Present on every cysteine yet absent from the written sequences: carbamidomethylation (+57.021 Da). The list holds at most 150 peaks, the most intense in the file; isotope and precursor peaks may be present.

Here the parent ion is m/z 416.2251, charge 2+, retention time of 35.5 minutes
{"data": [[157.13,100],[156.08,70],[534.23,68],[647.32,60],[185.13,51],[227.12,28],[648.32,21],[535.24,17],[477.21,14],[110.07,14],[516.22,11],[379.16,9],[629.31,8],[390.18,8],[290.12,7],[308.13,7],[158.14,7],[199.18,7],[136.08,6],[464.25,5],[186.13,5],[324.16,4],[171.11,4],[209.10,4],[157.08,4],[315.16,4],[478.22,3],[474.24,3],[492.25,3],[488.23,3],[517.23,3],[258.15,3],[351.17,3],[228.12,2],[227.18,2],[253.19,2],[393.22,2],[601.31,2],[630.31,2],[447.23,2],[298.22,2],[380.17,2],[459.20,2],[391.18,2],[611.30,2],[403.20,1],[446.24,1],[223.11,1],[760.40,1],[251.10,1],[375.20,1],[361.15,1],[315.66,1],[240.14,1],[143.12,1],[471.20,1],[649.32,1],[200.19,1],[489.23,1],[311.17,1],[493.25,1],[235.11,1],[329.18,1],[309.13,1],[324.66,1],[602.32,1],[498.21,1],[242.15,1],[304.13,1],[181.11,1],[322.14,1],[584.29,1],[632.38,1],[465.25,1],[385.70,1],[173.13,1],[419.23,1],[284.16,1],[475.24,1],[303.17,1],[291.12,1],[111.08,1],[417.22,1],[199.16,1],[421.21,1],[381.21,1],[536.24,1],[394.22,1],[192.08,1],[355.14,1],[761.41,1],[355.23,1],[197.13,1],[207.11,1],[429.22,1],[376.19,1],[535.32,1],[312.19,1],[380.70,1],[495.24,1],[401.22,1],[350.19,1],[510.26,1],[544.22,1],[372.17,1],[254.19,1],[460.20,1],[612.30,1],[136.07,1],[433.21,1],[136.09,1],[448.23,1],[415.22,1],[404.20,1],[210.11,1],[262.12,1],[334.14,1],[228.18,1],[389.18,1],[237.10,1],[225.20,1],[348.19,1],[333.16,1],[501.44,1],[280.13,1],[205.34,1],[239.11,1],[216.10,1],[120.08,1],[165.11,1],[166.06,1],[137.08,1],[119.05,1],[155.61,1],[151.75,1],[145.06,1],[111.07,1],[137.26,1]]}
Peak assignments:
mz,ion
157.13,a2
156.08,y1
534.23,y5
647.32,y6
185.13,b2
227.12,y2
648.32,y6 isotope
535.24,y5 isotope
477.21,y4
110.07,immonium H
516.22,y5-H2O
379.16,internal GSYA
629.31,y6-H2O
390.18,y3
290.12,internal GSY-H2O
308.13,internal GSY
158.14,a2 isotope
199.18,internal LL-CO
136.08,immonium Y
186.13,b2 isotope
324.16,y6++
171.11,internal LG
209.10,y2-H2O
157.08,y1 isotope
315.16,y6-H2O++
478.22,y4 isotope
517.23,y5-H2O isotope
258.15,internal LGS
228.12,y2 isotope
227.18,internal LL
630.31,y6-H2O isotope
298.22,b3
380.17,internal GSYA isotope
459.20,y4-H2O
391.18,y3 isotope
223.11,internal SY-CO
760.40,y7
251.10,internal SY
315.66,y6-H2O++ isotope
240.14,internal LGS-H2O
143.12,internal LG-CO
649.32,y6 2nd isotope
200.19,internal LL-CO isotope
235.11,internal YA
309.13,internal GSY isotope
324.66,y6++ isotope
304.13,internal SYA-H2O
322.14,internal SYA
291.12,internal GSY-H2O isotope
111.08,immonium H isotope
421.21,internal LGSY
536.24,y5 2nd isotope
761.41,y7 isotope
355.23,b4
207.11,internal YA-CO
380.70,y7++
372.17,y3-H2O
460.20,y4-H2O isotope
210.11,y2-H2O isotope
228.18,internal LL isotope
239.11,y4++
137.08,immonium Y isotope
145.06,internal GS
Candidate peptides:
1) ALLGSYAH: secure, 99%
PTMs: none | Formula: C38H58N10O11 | Mass error: +8.4 ppm | Bonds covered: 7 of 7 | Organism: Homo sapiens | Precursor neutral mass: 830.436 Da

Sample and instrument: Sample: Homo sapiens. Fragmented using HCD.